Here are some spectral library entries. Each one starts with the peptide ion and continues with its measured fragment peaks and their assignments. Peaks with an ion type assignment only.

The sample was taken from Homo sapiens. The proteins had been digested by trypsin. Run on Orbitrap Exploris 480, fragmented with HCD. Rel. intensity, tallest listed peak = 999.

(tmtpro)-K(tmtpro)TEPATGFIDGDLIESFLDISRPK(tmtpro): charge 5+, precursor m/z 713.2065
120.081[626] imm(F)
451.322[264] y_1
452.799[225] y_5++
484.308[599] b_3++
510.315[233] y_6++
510.818[250] y_6++ M+1
548.373[306] y_2
558.347[280] y_7-NH3++
568.354[720] b_5++
618.880[389] b_6++
647.387[862] b_7++
683.905[472] y_9++
720.920[999] b_8++
739.420[232] y_10-H2O++
748.427[437] y_10++
804.969[442] y_11++
805.471[635] y_11++ M+1
920.999[526] b_12++
921.503[946] b_12++ M+1
Estimated confidence: 99%

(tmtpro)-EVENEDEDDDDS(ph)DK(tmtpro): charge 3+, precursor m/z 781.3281
203.066[110] internal DD-CO
216.098[34] internal EN-CO
217.082[106] internal ED-CO
226.082[115] internal EN-H2O
227.066[164] internal ED-H2O
231.061[162] internal DD
244.093[143] internal EN
245.077[230] internal ED
305.214[283] whole tag
318.188[55] y_3-H3PO4++
341.109[31] internal NED-H2O
342.093[109] internal DED-H2O
346.088[52] internal DDD
359.119[63] internal NED
360.103[69] internal DED
375.701[158] y_4-H3PO4++
406.262[96] a_1
433.214[40] y_5-H3PO4++
434.257[868] b_1
451.320[864] y_1
505.330[129] a_2
515.315[135] b_2-H2O
533.325[887] b_2
548.335[27] y_2-H2O
566.347[284] y_2
634.372[163] a_3
635.369[318] y_3-H3PO4
644.356[44] b_3-H2O
662.368[999] b_3
733.344[94] y_3
748.414[81] a_4
750.395[459] y_4-H3PO4
758.401[47] b_4-H2O
759.385[54] b_4-NH3
776.410[527] b_4
865.422[224] y_5-H3PO4
877.457[94] a_5
887.443[31] b_5-H2O
888.434[36] b_5-NH3
905.453[276] b_5
980.448[144] y_6-H3PO4
1002.473[42] b_6-H2O
1003.454[102] b_6-NH3
1020.481[332] b_6
1095.479[110] y_7-H3PO4
1121.528[32] a_7
1149.526[77] b_7
1264.549[59] b_8
Estimated confidence: 99%

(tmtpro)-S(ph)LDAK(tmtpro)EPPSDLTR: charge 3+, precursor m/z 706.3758
112.087[60] imm(R-NH3)
175.119[359] y_1
259.140[52] y_2-NH3
305.214[202] whole tag
389.251[447] y_3
397.173[79] internal PPSD
487.320[57] b_2-H3PO4
504.279[47] y_4
553.349[54] b_5-H3PO4++
617.866[211] b_6-H3PO4++
666.856[69] b_6++
673.718[414] prec-H3PO4+++
674.051[667] prec-H3PO4+++ M+1
688.362[86] y_6
700.321[45] b_3
709.401[217] y_10++
709.904[256] y_10++ M+1
767.410[98] y_7-H2O
768.389[146] y_7-NH3
785.415[999] y_7
815.950[77] b_10-H3PO4++
816.453[91] b_10-H3PO4++ M+1
914.463[138] y_8
921.488[92] b_11++
Estimated confidence: 99%